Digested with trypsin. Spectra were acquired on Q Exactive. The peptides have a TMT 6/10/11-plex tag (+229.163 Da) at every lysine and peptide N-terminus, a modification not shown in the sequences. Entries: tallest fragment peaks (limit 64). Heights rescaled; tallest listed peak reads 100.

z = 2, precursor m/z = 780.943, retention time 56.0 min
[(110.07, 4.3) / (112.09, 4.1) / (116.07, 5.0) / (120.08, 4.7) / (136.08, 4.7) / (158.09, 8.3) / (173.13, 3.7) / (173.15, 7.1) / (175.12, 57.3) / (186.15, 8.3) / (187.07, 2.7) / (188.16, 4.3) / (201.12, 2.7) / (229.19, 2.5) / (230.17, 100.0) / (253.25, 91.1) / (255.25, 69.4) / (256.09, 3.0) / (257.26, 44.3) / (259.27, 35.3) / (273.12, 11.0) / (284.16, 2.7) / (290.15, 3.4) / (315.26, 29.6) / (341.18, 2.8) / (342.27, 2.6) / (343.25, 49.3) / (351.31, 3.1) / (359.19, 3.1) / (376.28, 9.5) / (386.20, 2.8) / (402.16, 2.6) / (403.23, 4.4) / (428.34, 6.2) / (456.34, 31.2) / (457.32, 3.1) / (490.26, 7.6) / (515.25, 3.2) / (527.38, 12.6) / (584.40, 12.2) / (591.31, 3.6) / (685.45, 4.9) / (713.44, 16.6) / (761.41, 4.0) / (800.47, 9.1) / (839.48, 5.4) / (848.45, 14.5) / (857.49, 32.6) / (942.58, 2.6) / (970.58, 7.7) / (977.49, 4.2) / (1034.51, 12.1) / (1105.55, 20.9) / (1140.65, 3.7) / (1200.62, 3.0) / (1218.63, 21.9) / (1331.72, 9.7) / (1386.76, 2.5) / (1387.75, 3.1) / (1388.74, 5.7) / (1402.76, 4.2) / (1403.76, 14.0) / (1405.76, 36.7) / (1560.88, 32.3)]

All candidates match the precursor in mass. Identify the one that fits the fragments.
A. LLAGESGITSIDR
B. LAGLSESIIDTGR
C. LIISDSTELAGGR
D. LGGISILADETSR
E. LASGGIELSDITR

A
Matched b and y ions stand at 20 for A, 8 for B, 6 for C, 4 for D and 7 for E.

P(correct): 99%
Labelled peaks:
  112.09 immonium R-NH3
  158.09 y1-NH3
  173.13 SI-CO internal
  175.12 y1
  187.07 GE internal
  201.12 SI internal
  230.17 tag ion
  273.12 y2-NH3
  290.15 y2
  315.26 a1
  343.25 b1
  359.19 SGIT internal
  386.20 y3-NH3
  403.23 y3
  428.34 a2
  456.34 b2
  490.26 y4
  527.38 b3
  584.40 b4
  591.31 y5
  685.45 a5
  713.44 b5
  761.41 y7
  800.47 b6
  839.48 b7-H2O
  848.45 y8
  857.49 b7
  942.58 a8
  970.58 b8
  977.49 y9
  1034.51 y10
  1105.55 y11
  1140.65 b10-H2O
  1200.62 y12-H2O
  1218.63 y12
  1386.76 b12
  1387.75 b12 13C
  1560.88 precursor